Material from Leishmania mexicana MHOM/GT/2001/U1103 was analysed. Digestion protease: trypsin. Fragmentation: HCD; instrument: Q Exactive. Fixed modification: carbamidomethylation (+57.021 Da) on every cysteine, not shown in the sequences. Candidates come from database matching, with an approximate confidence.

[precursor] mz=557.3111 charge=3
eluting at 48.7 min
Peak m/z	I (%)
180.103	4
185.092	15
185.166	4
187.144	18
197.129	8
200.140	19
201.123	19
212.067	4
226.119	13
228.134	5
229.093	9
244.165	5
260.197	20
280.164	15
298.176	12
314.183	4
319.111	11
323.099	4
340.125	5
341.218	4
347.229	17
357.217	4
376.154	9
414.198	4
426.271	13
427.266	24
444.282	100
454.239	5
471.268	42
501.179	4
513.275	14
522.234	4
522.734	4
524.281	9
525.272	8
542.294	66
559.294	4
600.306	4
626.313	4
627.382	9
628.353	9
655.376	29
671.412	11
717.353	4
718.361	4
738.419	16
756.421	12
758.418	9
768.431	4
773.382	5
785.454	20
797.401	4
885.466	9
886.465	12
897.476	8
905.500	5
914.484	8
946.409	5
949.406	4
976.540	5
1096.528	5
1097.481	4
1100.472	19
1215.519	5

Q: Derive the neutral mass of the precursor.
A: 1668.911 Da, the result of (m/z minus 1.00728) times 3.

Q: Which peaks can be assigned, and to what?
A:
260.197  y2
347.229  y3
444.282  y4
671.412  y6
785.454  y7
914.484  y8
314.183  b4
427.266  b5
542.294  b6
655.376  b7
756.421  b8
885.466  b9
426.271  y4-H2O
768.431  y7-NH3
897.476  y8-NH3
524.281  b6-H2O
525.272  b6-NH3
738.419  b8-H2O
1096.528  b11-NH3
627.382  a7
185.092  int. PS
201.123  int. SL
229.093  int. NN
280.164  int. LPS-H2O
298.176  int. LPS

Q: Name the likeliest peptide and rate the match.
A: {"KGAGLDLTENNLPSLK": "confident, 99%"}
Probably mixed in: NIIFWQHR (2+), giving b2 228.134, b3 341.218, y4 626.313, y5 773.382, y6 886.465